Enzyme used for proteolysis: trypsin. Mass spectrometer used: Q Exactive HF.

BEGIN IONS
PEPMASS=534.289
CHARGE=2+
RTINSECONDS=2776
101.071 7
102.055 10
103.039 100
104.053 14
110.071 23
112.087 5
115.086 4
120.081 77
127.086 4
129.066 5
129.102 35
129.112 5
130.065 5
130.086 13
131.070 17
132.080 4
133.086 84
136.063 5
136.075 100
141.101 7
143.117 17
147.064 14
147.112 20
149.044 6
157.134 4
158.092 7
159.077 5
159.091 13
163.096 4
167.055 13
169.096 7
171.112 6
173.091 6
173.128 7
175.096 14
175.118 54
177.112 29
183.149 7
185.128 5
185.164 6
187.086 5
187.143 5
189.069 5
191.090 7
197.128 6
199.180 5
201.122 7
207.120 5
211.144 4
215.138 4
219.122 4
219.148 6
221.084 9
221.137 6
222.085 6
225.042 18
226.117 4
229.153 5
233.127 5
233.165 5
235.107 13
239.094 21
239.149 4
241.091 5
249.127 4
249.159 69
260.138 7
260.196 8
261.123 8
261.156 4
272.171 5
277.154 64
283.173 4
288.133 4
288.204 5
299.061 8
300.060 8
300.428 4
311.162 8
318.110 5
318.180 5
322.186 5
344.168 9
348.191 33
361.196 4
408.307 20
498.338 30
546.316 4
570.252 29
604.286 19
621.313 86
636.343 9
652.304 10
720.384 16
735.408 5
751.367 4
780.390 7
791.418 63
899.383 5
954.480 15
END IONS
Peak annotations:
112.09	Imm-R-NH3
129.11	Imm-R
136.08	Imm-Y
158.09	y1-NH3
159.09	Imm-W
175.12	y1
249.16	a2
277.15	b2
311.16	y4++
344.17	y2-NH3
348.19	b3
361.20	y2
604.29	y4-NH3
621.31	y4
720.38	y5
791.42	y6
954.48	y7
Rank 1: LYAVPYWR
ID confidence: 0.99
Modified residues: none | Chemical formula: C54H74N12O11 | Matched intensity: 37% | Neutral mass: 1066.563 Da